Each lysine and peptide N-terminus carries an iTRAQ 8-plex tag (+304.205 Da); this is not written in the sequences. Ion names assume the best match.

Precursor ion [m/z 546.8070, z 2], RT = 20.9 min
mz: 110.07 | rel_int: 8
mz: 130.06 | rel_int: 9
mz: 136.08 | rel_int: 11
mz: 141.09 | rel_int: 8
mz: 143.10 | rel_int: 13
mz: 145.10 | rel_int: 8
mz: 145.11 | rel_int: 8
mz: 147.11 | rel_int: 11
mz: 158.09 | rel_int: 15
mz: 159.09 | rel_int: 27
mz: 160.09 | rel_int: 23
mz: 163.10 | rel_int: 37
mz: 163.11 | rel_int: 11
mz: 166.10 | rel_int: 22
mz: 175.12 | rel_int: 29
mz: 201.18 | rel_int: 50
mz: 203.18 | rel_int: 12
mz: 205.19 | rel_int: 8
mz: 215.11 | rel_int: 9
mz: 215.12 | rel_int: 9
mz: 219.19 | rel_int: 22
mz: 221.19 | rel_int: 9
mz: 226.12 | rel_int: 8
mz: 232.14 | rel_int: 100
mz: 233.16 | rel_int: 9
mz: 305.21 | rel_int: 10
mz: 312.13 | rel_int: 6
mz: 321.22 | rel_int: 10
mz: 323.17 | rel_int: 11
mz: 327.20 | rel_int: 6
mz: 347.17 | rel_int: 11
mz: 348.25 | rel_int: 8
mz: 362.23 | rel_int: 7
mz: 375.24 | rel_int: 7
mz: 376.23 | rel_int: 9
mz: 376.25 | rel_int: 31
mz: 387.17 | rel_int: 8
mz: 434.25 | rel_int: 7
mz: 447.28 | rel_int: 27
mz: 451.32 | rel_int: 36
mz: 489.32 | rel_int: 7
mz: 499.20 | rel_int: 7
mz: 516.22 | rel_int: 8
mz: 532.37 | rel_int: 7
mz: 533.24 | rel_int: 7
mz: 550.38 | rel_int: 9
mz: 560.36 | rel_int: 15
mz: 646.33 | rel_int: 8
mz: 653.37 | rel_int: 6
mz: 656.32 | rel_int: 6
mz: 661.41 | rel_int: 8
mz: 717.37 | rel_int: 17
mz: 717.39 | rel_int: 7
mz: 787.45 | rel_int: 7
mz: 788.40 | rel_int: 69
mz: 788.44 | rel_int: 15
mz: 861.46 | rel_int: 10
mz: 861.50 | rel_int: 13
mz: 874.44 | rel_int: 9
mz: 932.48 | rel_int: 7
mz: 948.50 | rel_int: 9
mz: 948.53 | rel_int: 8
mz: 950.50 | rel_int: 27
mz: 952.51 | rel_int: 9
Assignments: y1-NH3 = 158.09, imm. W = 159.09, y1 = 175.12, y2-NH3 = 215.11, y2 = 232.14, y3 = 347.17, b1 = 376.25, y4-NH3 = 516.22, a3 = 532.37, y4 = 533.24, b3 = 560.36, y5 = 646.33, y6 = 717.37, b5 = 861.46
Assignment: AALWDGR
Estimated confidence: firm
Modified residues: only the fixed ones
Cleavages seen: 6 of 6
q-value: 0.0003
Taxon: Thermococcus eurythermalis
Observed mass: 1091.599 Da
Order taken from the database: none

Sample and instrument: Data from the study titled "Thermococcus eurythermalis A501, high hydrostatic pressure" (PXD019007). This one is from Thermococcus eurythermalis. Quantitative proteomics of the hyperthermophilic, piezophilic archaeon Thermococcus eurythermalis A501 under extreme stresses, here high hydrostatic pressure. Cells grown at 40 MPa (at 85°C and 95°C) were compared with the optimal condition (85°C, pH 7, 2.3% NaCl, 10 MPa), using quadruplicate cultures and 8-plex iTRAQ labelling. Recorded for this sample: strain: A501; material: cells; medium: Thermococcales rich medium; genome: CP008887-CP008888. Proteolysis: trypsin. The instrument in this experiment was TripleTOF 5600.